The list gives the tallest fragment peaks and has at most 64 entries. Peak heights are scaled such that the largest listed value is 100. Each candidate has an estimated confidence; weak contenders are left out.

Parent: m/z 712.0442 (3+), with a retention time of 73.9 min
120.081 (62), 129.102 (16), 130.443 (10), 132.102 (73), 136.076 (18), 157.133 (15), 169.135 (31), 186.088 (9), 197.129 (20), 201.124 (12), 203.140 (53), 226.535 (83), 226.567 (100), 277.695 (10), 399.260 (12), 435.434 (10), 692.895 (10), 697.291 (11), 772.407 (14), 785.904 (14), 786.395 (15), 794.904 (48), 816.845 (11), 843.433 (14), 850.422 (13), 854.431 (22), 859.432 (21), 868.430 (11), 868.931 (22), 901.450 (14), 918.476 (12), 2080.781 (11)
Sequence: QGGLRYPEKIETTDFPVAL 90%
PTMs: none; Precursor mass error: +0.1 ppm; From protein: D-xylose 1-dehydrogenase (NADP(+), D-xylono-1,5-lactone-forming) (FOMPIDRAFT_153473, S8G5G5); Location: 381-399; Precursor neutral mass: 2133.111 Da; Residues whose order the peaks leave open: Q1-G2, G3-P7, K9-D14, P16-V17
Peak labels:
* 120.081 = imm(F)
* 132.102 = y1
* 136.076 = imm(Y)
* 169.135 = int(PV-CO)
* 186.088 = b2
* 197.129 = int(PV)
* 203.140 = y2
* 399.260 = y4
* 772.407 = b7
* 785.904 = b14-H2O(2+)
* 786.395 = b14-NH3(2+)
* 794.904 = b14(2+)
* 859.432 = b15-H2O(2+)
* 868.430 = b15(2+)
* 868.931 = b15(2+) iso1
* 901.450 = b8

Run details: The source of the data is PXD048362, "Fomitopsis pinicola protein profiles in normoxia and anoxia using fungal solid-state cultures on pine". The origin of the sample is Fomitopsis pinicola. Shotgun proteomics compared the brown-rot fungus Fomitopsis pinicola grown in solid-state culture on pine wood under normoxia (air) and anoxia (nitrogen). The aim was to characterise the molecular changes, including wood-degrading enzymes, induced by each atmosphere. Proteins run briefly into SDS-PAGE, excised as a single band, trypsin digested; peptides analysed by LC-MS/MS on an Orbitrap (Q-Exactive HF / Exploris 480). The digestion used trypsin. Acquisition was done on Orbitrap Exploris 480.